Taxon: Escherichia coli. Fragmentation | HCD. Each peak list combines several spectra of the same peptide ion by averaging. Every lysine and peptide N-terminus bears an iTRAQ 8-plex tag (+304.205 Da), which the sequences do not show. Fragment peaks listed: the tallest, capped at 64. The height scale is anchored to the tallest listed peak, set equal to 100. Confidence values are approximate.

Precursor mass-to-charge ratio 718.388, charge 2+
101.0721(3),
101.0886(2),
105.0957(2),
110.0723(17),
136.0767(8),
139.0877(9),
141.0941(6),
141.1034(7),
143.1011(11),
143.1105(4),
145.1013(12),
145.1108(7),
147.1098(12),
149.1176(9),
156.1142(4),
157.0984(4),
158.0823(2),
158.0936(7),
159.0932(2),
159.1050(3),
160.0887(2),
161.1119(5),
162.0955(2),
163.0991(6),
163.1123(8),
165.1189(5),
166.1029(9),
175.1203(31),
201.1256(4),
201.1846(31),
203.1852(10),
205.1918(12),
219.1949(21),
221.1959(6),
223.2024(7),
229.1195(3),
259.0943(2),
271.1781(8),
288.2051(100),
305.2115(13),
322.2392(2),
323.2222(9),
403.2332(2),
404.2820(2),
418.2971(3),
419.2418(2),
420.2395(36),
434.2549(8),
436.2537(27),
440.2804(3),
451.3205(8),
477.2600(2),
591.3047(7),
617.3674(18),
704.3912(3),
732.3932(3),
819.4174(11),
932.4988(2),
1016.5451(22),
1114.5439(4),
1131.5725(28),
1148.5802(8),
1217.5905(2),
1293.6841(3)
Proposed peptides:
1. N[Deamidated]GNIDLTDLR, 0.99
PTMs: deamidation on N1 | Theoretical neutral mass: 1434.7621 Da | Bonds covered: 9 of 9 | Protein match: Glycine dehydrogenase (decarboxylating) (gcvP, P33195) | Position in protein: 627-636
Peak annotations: y(2) 288.2051, b(1) 420.2395, y(1) 175.1203, y(9) 1016.5451, y(5) 617.3674, intact tag 305.2115, b(5) 819.4174, y(2)-NH3 271.1781, b(8) 1148.5802, y(1)-NH3 158.0936, b(3) 591.3047, internal-ID-CO 201.1256, internal-ID 229.1195, b(4) 704.3912, y(6) 732.3932, y(3) 403.2332, b(2) 477.2600, b(6) 932.4988